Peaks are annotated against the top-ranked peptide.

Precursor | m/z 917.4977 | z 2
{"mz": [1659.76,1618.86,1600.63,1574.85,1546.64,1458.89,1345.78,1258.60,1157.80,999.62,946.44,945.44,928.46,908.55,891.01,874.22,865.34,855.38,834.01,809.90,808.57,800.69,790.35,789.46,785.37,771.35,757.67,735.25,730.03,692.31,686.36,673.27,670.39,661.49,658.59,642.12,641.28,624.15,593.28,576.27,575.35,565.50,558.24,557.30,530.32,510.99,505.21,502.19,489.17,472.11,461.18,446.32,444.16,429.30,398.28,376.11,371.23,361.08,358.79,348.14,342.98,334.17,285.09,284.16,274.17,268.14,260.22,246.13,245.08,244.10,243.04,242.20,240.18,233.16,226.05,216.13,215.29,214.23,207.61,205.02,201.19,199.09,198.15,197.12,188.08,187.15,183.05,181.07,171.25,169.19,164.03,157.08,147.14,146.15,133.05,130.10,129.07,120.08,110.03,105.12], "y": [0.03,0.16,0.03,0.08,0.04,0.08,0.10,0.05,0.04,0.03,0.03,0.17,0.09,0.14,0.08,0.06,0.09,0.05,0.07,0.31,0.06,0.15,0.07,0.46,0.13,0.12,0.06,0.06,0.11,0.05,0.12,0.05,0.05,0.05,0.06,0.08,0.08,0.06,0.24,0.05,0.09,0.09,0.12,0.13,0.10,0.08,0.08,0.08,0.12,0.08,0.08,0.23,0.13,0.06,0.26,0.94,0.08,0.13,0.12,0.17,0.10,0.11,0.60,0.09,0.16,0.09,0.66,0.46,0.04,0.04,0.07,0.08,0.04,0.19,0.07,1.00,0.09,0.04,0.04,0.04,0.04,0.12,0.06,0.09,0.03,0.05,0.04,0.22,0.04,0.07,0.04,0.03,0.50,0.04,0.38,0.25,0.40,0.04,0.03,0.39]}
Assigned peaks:
147.14: y1+
260.22: y2+
446.32: y4+
593.28: y5+
692.31: y6+
789.46: y7+
945.44: y8+
1157.80: y10+
1345.78: y12+
1458.89: y13+
730.03: y13++
1618.86: y14+
809.90: y14++
874.22: y15++
216.13: b2+
376.11: b3+
489.17: b4+
790.35: b7+
1574.85: b14+
129.07: y1-H2O+
242.20: y2-H2O+
371.23: y3-H2O+
429.30: y4-NH3+
575.35: y5-H2O+
771.35: y7-H2O+
928.46: y8-NH3+
199.09: b2-NH3+
472.11: b4-NH3+
348.14: a3+
461.18: a4+
908.55: prec-H2O++
120.08: Imm-F
946.44: y8+ isotope
Candidate peptides:
- SQC(cam)LSTLVRPVFGELK (confident)
PTMs: carbamidomethylation on C3; Error: -0.5 ppm; Precursor neutral mass: 1832.981 Da

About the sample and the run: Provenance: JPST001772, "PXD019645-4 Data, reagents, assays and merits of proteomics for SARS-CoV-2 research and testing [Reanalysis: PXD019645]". Spectral libraries for DIA and PRM assays of viral proteins were also generated. Protease for the digest: trypsin. Instrument for these spectra: Orbitrap Fusion Lumos. Expect fragment mass errors of up to 0.5 m/z.